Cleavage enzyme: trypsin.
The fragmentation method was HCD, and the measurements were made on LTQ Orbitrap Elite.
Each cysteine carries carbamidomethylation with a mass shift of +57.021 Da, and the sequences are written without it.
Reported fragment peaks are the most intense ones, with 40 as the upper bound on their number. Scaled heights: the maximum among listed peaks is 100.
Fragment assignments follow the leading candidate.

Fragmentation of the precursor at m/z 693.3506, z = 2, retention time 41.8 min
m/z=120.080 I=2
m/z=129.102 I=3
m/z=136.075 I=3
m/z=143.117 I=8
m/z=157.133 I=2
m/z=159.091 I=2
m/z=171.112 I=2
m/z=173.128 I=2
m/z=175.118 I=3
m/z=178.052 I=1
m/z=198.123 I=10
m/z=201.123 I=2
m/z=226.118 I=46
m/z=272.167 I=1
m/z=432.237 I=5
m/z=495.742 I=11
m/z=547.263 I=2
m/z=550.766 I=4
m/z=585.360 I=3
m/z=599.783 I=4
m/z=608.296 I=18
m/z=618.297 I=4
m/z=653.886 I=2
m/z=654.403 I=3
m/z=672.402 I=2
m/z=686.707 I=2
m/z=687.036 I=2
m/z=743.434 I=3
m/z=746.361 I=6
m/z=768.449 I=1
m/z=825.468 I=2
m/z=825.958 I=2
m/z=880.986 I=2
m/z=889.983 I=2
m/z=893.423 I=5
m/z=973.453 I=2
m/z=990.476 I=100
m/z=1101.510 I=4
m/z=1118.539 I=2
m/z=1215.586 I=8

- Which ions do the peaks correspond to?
  175.118 is y1, 432.237 is y3, 547.263 is y4, 618.297 is y5, 746.361 is y6, 893.423 is y7, 990.476 is y8, 495.742 is y8(2+), 1118.539 is y9, 1215.586 is y10, 608.296 is y10(2+), 171.112 is b2, 973.453 is y8-NH3, 1101.510 is y9-NH3, 550.766 is y9-H2O(2+), 599.783 is y10-NH3(2+), 143.117 is a2, 198.123 is int(PQ-CO), 226.118 is int(PQ), 120.080 is immonium F, 159.091 is immonium W

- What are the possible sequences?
    GIPQPFQADAWR (confident)

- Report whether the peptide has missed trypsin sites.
  Missed sites: 0.

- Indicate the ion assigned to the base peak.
  At m/z 990.476: y8, corresponding to the last 8 residues (PFQADAWR), charge 1+.